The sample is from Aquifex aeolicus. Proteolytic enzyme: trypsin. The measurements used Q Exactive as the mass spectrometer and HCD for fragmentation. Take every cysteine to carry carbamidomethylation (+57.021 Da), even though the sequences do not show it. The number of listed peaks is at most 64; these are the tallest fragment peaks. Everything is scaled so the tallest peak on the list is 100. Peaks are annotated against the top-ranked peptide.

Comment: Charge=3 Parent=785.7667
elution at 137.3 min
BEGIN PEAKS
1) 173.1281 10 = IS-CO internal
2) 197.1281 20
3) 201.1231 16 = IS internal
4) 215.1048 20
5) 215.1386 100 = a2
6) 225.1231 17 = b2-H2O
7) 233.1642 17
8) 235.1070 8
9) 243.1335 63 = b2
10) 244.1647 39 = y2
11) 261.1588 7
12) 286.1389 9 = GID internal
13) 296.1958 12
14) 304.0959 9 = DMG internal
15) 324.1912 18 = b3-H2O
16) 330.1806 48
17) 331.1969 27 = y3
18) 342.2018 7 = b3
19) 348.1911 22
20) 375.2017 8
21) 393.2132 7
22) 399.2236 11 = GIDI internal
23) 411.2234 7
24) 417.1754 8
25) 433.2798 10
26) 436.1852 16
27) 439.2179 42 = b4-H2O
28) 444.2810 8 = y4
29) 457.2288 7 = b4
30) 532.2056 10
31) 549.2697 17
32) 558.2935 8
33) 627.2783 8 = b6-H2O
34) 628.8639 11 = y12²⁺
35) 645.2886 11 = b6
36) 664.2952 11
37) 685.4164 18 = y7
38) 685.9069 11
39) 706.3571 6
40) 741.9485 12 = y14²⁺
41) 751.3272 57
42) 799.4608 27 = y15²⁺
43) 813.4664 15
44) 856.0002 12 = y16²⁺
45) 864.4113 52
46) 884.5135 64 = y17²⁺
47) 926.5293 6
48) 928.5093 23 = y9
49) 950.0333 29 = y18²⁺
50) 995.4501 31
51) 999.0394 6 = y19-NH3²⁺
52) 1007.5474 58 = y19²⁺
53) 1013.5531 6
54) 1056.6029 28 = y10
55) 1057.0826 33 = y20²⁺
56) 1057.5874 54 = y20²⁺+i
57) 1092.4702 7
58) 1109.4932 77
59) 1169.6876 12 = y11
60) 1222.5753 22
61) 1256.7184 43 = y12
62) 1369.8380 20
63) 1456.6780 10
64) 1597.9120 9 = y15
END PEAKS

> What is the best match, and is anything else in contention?
ELVDMGIDIISIKDQAGILSPK 0.99

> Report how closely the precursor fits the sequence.
Referenced to the computed m/z of 785.7662, the error is +0.7 ppm.

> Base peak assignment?
The ion observed at m/z 215.1386 is a2. It represents the first 2 residues (EL), charge 1+, minus CO.